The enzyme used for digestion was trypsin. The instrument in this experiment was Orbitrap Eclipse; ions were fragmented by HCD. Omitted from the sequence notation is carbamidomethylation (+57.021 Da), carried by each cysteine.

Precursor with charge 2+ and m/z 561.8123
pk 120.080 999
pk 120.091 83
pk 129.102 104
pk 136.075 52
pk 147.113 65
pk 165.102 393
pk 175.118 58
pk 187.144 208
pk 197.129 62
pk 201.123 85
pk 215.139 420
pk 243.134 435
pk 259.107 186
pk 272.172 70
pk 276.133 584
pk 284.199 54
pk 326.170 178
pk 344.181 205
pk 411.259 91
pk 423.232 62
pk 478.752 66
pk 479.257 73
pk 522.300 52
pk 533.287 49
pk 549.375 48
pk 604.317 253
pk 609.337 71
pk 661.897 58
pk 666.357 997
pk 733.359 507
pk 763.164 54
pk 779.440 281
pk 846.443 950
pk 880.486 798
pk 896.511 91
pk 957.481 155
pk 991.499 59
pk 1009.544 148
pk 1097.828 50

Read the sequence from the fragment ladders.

The precursor, m/z 561.8123 with charge state 2+, has neutral mass 1121.610 Da.

y series read C-terminus first; origin at water plus a proton (19.018):
y1 175.118: +156.100 = R
y3 423.232: +248.114 = maybe F + T; order not shown
y4 522.300: +99.068 = V
y5 609.337: +87.037 = S
y6 666.357: +57.020 = G
y7 779.440: +113.083 = L/I
y8 880.486: +101.046 = T
y9 1009.544: +129.058 = E
The whole peptide (MH+) lies 113.07 above the last y ion, matching L/I

b ladder from the N-terminus, baseline proton = 1.007:
b2 243.134: +242.127 = maybe E + L/I, or K + N; order not shown
b3 344.181: +101.047 = T

Result: LETLGSV(248.114 Da)R, incomplete where a mass is shown. L stands for leucine or isoleucine, which have the same mass.

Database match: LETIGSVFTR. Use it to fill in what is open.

248.114 = FT (calculated 248.116)
The peptide's calculated mass is 1121.608 Da.

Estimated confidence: high, 99%
Fragment assignments: 120.080 [imm F], 175.118 [y1], 215.139 [a2], 243.134 [b2], 326.170 [b3-H2O], 344.181 [b3], 423.232 [y3], 522.300 [y4], 609.337 [y5], 666.357 [y6], 779.440 [y7], 880.486 [y8], 1009.544 [y9]